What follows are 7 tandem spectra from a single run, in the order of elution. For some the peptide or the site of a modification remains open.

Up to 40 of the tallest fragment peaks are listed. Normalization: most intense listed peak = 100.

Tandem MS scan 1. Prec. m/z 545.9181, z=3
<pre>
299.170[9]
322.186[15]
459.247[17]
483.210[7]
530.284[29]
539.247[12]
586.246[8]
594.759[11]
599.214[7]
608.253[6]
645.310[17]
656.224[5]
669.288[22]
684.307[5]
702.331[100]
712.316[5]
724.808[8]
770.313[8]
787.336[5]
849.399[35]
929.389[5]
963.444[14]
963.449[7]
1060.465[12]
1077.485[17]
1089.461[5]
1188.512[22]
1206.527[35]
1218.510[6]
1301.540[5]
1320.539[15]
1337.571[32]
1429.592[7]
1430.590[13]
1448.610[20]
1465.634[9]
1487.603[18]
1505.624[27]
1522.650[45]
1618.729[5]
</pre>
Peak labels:
m/z 299.170: b(3)
m/z 322.186: y(2)
m/z 459.247: y(3)
m/z 530.284: y(4)
m/z 539.247: y(9)++
m/z 594.759: y(10)-H2O++
m/z 645.310: y(5)
m/z 669.288: y(11)++
m/z 702.331: y(6)
m/z 724.808: y(12)-NH3++
m/z 770.313: b(7)-NH3
m/z 787.336: b(7)
m/z 849.399: y(7)
m/z 963.444: y(8)
m/z 1060.465: y(9)-NH3
m/z 1077.485: y(9)
m/z 1188.512: y(10)-H2O
m/z 1206.527: y(10)
m/z 1320.539: y(11)-NH3
m/z 1337.571: y(11)
m/z 1448.610: y(12)-NH3
m/z 1465.634: y(12)
m/z 1505.624: y(13)-NH3
m/z 1522.650: y(13)
Sequence: IGQMENNFGDAHFR
Match confidence: 0.99

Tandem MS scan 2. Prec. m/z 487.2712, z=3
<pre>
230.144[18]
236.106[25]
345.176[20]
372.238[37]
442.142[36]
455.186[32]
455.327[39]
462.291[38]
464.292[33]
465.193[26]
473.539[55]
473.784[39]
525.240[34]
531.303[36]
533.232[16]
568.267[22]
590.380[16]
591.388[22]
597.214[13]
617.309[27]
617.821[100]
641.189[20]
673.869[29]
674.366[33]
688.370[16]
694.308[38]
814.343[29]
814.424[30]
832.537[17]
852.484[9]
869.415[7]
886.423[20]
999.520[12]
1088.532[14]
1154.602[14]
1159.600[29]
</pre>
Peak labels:
m/z 462.291: y(4)
m/z 473.784: y(8)++
m/z 531.303: y(9)++
m/z 590.380: y(5)
m/z 617.309: y(11)++
m/z 673.869: y(12)++
m/z 674.366: y(12)++ iso1
m/z 1159.600: y(10)-NH3
Sequence: ILGDDDQLKITTK
Match confidence: 0.99

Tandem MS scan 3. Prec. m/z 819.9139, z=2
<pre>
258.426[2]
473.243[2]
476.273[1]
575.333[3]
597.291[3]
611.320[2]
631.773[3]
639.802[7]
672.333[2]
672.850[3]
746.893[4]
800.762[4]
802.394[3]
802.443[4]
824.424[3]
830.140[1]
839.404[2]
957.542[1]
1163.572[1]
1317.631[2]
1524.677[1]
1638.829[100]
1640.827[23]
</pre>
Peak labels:
m/z 476.273: y(4)
m/z 575.333: y(5)
m/z 639.802: b(10)++
m/z 672.850: y(11)++
m/z 957.542: y(8)
m/z 1163.572: b(9)
m/z 1638.829: prec
Sequence: FFC[Carbamidomethyl]NLRPEVDITK
Match confidence: 0.90

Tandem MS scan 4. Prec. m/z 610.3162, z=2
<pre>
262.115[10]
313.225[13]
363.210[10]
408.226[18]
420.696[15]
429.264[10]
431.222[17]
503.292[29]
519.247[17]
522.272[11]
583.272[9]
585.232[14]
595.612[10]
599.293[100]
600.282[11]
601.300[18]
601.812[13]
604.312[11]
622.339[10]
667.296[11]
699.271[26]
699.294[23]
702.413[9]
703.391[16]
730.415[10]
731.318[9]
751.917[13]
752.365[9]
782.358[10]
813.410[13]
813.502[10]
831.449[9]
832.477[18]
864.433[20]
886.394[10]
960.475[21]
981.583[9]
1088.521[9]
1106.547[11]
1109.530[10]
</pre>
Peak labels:
m/z 408.226: b(3)
m/z 522.272: b(4)
m/z 599.293: y(5)
m/z 601.300: prec-H2O++
m/z 601.812: prec-NH3++
m/z 604.312: b(5)-NH3
m/z 864.433: b(8)-H2O
m/z 1106.547: y(9)
Sequence: LFFNVGGFYR
Match confidence: 0.90

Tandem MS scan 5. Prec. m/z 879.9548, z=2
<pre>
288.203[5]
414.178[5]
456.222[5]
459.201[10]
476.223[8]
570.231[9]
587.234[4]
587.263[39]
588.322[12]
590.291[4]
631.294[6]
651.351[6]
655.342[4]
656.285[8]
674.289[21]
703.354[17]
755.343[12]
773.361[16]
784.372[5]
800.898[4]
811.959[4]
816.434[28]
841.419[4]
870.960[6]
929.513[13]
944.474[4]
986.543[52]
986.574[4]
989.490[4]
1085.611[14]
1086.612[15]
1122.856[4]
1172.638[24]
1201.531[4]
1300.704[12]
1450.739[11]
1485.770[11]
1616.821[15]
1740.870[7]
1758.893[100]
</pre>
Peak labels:
m/z 288.203: y(2)
m/z 459.201: b(5)
m/z 570.231: b(6)-NH3
m/z 587.263: b(6)
m/z 588.322: y(4)
m/z 656.285: b(7)-H2O
m/z 674.289: b(7)
m/z 703.354: y(5)
m/z 755.343: b(8)-H2O
m/z 773.361: b(8)
m/z 816.434: y(6)
m/z 929.513: y(7)
m/z 986.543: y(8)
m/z 1085.611: y(9)
m/z 1086.612: y(9) iso1
m/z 1172.638: y(10)
m/z 1300.704: y(11)
m/z 1485.770: y(13)
m/z 1616.821: y(14)
m/z 1758.893: prec
Sequence: AAMGQQSVGIIDNWLR
Match confidence: 0.50
Also possible: AAMGQQSVGIIDNWIR, probability 0.50
Leucine and isoleucine cannot be told apart here.

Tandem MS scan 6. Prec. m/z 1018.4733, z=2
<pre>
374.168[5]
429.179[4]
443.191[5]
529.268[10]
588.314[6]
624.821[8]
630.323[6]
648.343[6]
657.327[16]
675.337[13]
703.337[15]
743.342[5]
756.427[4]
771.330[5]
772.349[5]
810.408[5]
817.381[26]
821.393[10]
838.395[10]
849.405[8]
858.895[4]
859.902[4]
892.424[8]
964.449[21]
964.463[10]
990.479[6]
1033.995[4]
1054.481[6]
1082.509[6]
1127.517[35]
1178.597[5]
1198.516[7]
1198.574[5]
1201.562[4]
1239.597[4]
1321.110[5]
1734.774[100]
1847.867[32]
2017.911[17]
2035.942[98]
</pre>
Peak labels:
m/z 374.168: int. PEF
m/z 588.314: y(5)
m/z 657.327: b(6)-H2O
m/z 675.337: b(6)
m/z 703.337: y(6)
m/z 771.330: int. PEFYAY
m/z 810.408: a(7)
m/z 817.381: y(7)
m/z 838.395: b(7)
m/z 858.895: y(14)-H2O++
m/z 964.449: y(8)
m/z 1054.481: b(9)-H2O
m/z 1127.517: y(9)
m/z 1201.562: b(10)-H2O
m/z 1734.774: y(14)
m/z 1847.867: y(15)
m/z 2035.942: prec
Sequence: STLPEFYAYFNDANDIR
Match confidence: 0.99

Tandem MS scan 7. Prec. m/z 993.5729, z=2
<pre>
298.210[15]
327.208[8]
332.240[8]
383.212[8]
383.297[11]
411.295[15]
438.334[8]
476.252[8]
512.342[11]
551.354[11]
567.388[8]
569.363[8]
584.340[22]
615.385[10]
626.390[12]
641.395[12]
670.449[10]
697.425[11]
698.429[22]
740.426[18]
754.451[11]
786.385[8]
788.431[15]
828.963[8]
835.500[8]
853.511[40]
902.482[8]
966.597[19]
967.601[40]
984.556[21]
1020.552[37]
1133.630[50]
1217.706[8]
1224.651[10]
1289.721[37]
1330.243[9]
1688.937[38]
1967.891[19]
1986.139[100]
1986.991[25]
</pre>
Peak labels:
m/z 298.210: b(3)
m/z 411.295: b(4)
m/z 512.342: b(5)
m/z 551.354: b(6)-H2O
m/z 569.363: b(6)
m/z 615.385: y(6)
m/z 626.390: b(7)
m/z 697.425: b(8)
m/z 754.451: b(9)
m/z 788.431: y(17)++
m/z 835.500: b(10)-H2O
m/z 853.511: b(10)
m/z 966.597: b(11)
m/z 984.556: prec-H2O++
m/z 1020.552: y(10)
m/z 1133.630: y(11)
m/z 1289.721: y(13)
m/z 1688.937: y(18)
m/z 1986.139: prec
Sequence: IALITGGAGVLGSNFANVLAK
Match confidence: 0.99

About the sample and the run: Organism(s): Flavobacterium johnsoniae. The sample: medium: CYE medium. Proteolytic enzyme: trypsin. MS instrument: timsTOF Pro.